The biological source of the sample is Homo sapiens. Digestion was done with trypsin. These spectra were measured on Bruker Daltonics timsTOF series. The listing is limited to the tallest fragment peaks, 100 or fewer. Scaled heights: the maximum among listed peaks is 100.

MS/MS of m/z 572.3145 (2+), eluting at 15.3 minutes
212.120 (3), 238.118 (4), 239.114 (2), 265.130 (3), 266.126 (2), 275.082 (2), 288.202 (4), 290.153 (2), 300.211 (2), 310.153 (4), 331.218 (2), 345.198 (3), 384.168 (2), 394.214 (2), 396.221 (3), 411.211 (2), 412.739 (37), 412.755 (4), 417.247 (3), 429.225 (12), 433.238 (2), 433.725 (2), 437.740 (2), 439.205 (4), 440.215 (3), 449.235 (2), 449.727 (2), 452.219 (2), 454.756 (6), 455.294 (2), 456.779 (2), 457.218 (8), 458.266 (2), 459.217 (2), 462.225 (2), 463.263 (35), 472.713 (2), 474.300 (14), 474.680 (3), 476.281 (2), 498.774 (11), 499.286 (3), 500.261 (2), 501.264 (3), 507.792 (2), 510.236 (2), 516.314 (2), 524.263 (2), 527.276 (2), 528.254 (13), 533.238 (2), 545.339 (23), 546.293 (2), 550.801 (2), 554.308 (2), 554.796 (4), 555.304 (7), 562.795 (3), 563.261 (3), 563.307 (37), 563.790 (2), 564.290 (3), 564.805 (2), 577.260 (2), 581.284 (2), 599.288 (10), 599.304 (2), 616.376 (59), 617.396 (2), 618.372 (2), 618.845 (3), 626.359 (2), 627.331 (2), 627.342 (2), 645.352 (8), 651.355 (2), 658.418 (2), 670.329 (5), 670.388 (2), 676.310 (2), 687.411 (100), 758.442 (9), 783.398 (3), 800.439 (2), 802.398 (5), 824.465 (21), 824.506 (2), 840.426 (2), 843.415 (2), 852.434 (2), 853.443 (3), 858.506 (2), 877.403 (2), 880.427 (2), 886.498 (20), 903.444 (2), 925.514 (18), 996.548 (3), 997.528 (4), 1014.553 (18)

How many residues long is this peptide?
Residues: 11.

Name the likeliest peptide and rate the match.
FATHAAALSVR
Est. probability: 99%

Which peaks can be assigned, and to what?
int. TH 239.114
y8 2+ 412.739
a4 429.225
b4-H2O 439.205
y9-NH3 2+ 454.756
b4 457.218
y9 2+ 463.263
y4 474.300
y10 2+ 498.774
a5 500.261
b5-H2O 510.236
b5 528.254
y5 545.339
p-H2O 2+ 563.307
b6-H2O 581.284
b6 599.288
y6 616.376
b7 670.329
y7-NH3 670.388
y7 687.411
b8 783.398
y8 824.465
b9-H2O 852.434
y9 925.514
y10 996.548
Looks chimeric with: KQQLEVELR/2 at m/z 571.83, with y2 288.202, y3 417.247, y4 516.314, b5 627.342, y5 645.352, y6 758.442, y7 886.498, y8 1014.553